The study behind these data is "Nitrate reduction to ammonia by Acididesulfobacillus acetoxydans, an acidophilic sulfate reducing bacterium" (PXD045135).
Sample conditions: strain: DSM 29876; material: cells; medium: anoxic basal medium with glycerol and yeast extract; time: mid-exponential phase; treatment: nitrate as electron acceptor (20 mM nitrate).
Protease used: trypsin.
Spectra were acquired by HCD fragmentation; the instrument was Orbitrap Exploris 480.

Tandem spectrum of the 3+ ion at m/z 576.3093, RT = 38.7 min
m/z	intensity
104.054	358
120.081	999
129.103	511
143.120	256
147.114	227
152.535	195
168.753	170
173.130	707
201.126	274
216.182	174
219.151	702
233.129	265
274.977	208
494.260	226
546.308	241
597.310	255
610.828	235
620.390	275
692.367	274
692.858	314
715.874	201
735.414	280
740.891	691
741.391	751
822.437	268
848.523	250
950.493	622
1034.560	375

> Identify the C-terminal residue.
Lysine (K).

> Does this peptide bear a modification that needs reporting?
No.

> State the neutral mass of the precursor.
First m/z − 1.00728, then × 3: 1725.906 Da.

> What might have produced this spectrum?
VFPYGEWIDFGRLK, probability 0.99

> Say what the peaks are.
* 120.081 = immonium F
* 129.103 = y1-H2O+
* 147.114 = y1+
* 219.151 = a2+
* 494.260 = y12+++
* 610.828 = y10++
* 620.390 = y5+
* 692.367 = y11++
* 735.414 = y6+
* 740.891 = y12++
* 741.391 = y12++ isotope
* 1034.560 = y8+